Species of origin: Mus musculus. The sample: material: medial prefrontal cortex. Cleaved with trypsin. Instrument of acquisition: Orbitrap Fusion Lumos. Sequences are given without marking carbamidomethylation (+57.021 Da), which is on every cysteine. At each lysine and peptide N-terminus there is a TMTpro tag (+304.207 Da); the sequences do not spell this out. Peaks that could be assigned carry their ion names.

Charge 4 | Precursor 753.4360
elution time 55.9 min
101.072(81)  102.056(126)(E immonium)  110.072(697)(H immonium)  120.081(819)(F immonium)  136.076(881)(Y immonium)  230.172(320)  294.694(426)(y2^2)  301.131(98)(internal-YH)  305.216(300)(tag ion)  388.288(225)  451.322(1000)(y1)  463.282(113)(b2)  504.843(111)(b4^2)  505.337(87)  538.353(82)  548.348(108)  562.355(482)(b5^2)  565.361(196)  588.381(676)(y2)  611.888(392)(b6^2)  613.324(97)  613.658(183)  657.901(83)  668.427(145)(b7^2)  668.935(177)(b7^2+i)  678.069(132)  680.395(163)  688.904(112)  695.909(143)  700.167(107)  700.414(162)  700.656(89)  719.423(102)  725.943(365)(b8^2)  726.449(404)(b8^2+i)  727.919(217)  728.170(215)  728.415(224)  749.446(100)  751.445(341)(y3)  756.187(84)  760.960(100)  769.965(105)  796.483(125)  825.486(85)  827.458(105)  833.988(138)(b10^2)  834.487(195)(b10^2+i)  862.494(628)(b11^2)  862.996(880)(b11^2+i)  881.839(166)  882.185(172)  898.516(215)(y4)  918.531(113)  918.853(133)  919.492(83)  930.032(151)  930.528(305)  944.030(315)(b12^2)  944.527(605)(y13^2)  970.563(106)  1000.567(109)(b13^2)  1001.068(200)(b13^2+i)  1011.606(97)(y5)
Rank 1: ASIKDVLDSEGYLLFYHK
Estimated probability: 0.99
Formula: C122[13C]21H223N25[15N]6O38 | Explained intensity: 68% | Backbone bonds with an ion: 14 of 17 | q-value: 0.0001 | Measured neutral mass: 3009.715 Da | Residues whose order the peaks leave open: A1-S2, I3-K4, S9-E10